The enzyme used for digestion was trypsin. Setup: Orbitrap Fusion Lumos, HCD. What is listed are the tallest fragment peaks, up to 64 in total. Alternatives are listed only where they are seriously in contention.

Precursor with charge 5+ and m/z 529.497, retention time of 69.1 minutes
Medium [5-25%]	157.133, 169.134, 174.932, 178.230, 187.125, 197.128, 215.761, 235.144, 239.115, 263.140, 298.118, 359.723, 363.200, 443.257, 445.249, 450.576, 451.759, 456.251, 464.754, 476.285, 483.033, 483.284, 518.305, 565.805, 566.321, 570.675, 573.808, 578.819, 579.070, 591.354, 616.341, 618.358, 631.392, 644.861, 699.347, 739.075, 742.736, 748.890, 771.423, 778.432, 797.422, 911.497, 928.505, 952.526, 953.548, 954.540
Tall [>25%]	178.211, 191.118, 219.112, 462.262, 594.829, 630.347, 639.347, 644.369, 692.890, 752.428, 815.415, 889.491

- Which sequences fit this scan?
  FALPTAHHTLGLPVGK[+114.0429]HIYLSTR [0.99]

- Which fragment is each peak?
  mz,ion
169.13,int. PV-CO
191.12,a2
197.13,int. PV
219.11,b2
239.12,int. HT
363.20,y3
445.25,y7++
462.26,y11+++
476.29,y4
566.32,y8++
573.81,b11++
594.83,y9++
630.35,b12++
639.35,y5
644.37,y10++
692.89,y11++
739.08,y19+++
752.43,y6
771.42,y20+++
889.49,y7
953.55,y16++